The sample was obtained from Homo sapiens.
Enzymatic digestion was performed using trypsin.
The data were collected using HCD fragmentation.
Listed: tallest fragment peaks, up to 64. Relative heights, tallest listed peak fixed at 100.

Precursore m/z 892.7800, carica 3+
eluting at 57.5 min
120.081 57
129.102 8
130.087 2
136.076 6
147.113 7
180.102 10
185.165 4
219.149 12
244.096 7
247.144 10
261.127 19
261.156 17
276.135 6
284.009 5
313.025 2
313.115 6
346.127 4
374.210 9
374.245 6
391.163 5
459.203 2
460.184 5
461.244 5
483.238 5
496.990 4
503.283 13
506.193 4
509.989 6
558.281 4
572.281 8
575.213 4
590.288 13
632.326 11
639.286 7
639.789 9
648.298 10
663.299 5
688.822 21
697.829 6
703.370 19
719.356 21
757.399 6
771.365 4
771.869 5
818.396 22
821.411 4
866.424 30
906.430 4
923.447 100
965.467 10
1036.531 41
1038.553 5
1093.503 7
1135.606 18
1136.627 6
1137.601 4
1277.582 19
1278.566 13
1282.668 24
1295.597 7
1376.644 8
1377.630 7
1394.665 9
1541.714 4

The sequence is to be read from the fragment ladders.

The 3+ precursor at m/z 892.7800 corresponds to a neutral mass of 2675.318 Da.

The y series is read from the C-terminus and starts from water plus a proton (19.018):
y1 147.113: +128.095 = K
y2 261.156: +114.043 = N
y3 374.245: +113.089 = L/I
y4 503.283: +129.038 = E
y5 632.326: +129.043 = E
y6 719.356: +87.030 = S
y7 866.424: +147.068 = F
y8 923.447: +57.023 = G
y9 1036.531: +113.084 = L/I
y10 1135.606: +99.075 = V
y11 1282.668: +147.062 = F
From: last y ion; to: whole peptide (MH+); difference: 1393.66 = an open gap

The b ions, taken from the N-terminus, build up from a proton (1.007):
b2 261.127: +260.120 = maybe L/I + M(+15.99), or P + Y; order not shown
b3 374.210: +113.083 = L/I
b4 461.244: +87.034 = S
b5 590.288: +129.044 = E
b6 703.370: +113.082 = L/I
b7 818.396: +115.026 = D
b8 965.467: +147.071 = F
b 1295.597: +330.130 = an open gap
b 1394.665: +99.068 = V
b 1541.714: +147.049 = F

Putting the steps together: {260.120}LSELDF{330.130}VFVLGFSEELNK. This is not a full sequence. Leu and Ile weigh the same, so both are written L.

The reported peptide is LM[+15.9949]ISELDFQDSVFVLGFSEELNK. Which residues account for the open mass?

The gap of 260.120 is LM[+15.9949], calculated 260.119.
The gap of 330.130 is QDS, calculated 330.118.
Whole peptide: calculated 2675.304 Da, measured 2675.318.

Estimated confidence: firm
Peak labels: {"y1+": 147.113, "y2+": 261.156, "y3+": 374.245, "y4+": 503.283, "y5+": 632.326, "y6+": 719.356, "y7+": 866.424, "y8+": 923.447, "y9+": 1036.531, "y10+": 1135.606, "y11+": 1282.668, "b2+": 261.127, "b3+": 374.210, "b4+": 461.244, "b5+": 590.288, "b6+": 703.370, "b7+": 818.396, "b8+": 965.467, "b11+": 1295.597, "b12+": 1394.665, "b13+": 1541.714, "y1-H2O+": 129.102, "y1-NH3+": 130.087, "y8-NH3+": 906.430, "b5-H2O+": 572.281, "b11-H2O+": 1277.582, "b11-NH3+": 1278.566, "b12-H2O+": 1376.644, "b12-NH3+": 1377.630, "VF-CO internal": 219.149, "VF internal": 247.144, "FQ internal": 276.135, "SEE internal": 346.127, "DFQ internal": 391.163, "immonium F": 120.081}